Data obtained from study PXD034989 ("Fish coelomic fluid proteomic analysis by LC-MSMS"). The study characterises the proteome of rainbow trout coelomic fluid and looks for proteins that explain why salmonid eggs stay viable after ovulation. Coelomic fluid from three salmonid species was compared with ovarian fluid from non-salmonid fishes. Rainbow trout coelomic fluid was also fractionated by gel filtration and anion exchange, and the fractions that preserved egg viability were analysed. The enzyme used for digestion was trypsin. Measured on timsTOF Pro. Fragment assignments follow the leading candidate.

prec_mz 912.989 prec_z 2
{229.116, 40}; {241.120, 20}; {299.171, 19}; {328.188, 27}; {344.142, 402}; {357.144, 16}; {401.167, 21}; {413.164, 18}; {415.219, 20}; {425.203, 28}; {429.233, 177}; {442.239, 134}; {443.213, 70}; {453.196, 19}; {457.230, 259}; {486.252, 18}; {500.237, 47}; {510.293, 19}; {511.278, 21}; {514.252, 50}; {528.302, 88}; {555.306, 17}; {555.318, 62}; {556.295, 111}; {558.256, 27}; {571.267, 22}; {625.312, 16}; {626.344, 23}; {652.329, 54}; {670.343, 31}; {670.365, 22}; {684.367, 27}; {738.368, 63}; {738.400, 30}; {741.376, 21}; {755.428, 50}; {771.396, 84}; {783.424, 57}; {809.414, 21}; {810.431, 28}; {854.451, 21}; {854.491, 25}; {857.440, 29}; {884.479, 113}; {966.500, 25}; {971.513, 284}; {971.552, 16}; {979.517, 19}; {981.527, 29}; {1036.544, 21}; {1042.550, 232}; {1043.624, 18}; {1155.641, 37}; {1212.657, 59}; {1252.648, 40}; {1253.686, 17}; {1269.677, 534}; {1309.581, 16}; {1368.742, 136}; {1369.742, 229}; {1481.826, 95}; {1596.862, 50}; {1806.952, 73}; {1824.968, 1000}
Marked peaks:
  442.239 y4
  555.318 y5 +L
  684.367 y6 +E
  771.396 y7 +S
  884.479 y8 +L
  971.513 y9 +S
  486.252 y9++
  1042.550 y10 +A
  1155.641 y11 +L
  1212.657 y12 +G
  1269.677 y13 +G
  1368.742 y14 +V
  1481.826 y15 +L
  1596.862 y16 +D
  229.116 b2 +ID
  344.142 b3 +D
  457.230 b4 +L
  556.295 b5 +V
  670.343 b7 +GG
  783.424 b8 +L
  854.451 b9 +A
  626.344 y13-H2O++
  652.329 b7-H2O
  1252.648 b13-H2O
  429.233 a4
  528.302 a5
  755.428 a8
  1824.968 precursor
  299.171 internal GGLA
  328.188 internal DLV
  443.213 internal DDLV
Peptide call: IDDLVGGLASLSELHASK
Probability correct: 0.99
PTMs: none; Calculated monoisotopic mass: 1823.9629 Da; Order not shown by the fragments: I1-D2, H15-K18